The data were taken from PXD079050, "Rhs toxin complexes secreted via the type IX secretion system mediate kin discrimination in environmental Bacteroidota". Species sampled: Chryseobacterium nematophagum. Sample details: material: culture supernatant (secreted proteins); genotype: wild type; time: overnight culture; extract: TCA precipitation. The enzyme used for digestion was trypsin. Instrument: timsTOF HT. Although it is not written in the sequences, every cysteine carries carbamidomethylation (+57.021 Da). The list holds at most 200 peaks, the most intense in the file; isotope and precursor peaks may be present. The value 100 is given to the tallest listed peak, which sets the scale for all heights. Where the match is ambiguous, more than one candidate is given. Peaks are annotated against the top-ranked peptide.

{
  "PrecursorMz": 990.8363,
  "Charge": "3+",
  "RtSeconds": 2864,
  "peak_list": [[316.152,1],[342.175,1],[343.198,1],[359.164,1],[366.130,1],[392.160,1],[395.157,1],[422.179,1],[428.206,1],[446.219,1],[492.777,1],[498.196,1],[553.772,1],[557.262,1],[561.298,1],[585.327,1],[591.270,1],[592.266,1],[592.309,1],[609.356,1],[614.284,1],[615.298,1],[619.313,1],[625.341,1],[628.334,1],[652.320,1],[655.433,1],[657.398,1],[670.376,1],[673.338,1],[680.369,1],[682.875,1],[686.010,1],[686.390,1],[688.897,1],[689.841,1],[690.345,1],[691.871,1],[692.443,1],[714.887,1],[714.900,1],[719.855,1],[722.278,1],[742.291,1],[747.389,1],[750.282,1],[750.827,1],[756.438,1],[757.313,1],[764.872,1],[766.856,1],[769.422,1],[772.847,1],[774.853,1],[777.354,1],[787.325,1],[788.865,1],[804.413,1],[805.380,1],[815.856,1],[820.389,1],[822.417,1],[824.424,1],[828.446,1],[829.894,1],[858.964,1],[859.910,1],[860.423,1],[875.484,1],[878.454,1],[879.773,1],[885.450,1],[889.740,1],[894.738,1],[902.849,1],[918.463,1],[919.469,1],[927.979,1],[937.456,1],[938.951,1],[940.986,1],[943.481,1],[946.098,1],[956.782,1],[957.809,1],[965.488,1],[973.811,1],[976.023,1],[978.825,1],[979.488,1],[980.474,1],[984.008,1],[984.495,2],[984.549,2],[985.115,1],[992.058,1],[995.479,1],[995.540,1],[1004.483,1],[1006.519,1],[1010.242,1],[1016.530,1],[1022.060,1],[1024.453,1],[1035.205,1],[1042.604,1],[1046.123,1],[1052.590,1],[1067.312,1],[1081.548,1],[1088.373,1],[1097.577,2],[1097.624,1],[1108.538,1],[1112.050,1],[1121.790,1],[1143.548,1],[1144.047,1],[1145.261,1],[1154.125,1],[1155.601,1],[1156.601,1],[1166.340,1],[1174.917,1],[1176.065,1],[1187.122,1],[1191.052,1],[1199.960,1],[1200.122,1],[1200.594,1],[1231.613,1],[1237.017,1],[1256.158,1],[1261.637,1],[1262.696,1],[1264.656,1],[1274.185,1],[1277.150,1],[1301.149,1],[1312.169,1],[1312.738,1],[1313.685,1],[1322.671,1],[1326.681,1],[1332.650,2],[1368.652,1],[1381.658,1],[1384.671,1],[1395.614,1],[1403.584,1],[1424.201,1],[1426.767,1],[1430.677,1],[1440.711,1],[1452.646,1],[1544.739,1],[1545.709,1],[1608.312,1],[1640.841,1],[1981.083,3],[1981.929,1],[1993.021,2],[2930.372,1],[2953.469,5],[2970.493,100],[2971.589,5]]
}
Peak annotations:
557.262 → y5
614.284 → y6
777.354 → y7
1004.483 → y9
1231.613 → y11
1332.650 → y12
1544.739 → y14
829.894 → y15^2+
937.456 → y17^2+
1143.548 → y21^2+
1200.122 → y22^2+
343.198 → b6^2+
756.438 → b7
984.549 → b9
492.777 → b9^2+
1097.624 → b10
1312.738 → b12
1426.767 → b13
984.008 → b18^2+
1097.577 → b20^2+
1326.681 → b24^2+
1430.677 → y13-NH3
918.463 → b17-H2O^2+
2970.493 → parent
1144.047 → y21^2+ isotope
Peptide matches: {"TNLDKLAQ[+0.9840]VLTNNPDTNINIYGHTDGK": "30%", "TN[+0.9840]LDKLAQVLTNNPDTNINIYGHTDGK": "25%", "something else": "45%"}
Localization is not certain.
Measured neutral mass: 2969.487 Da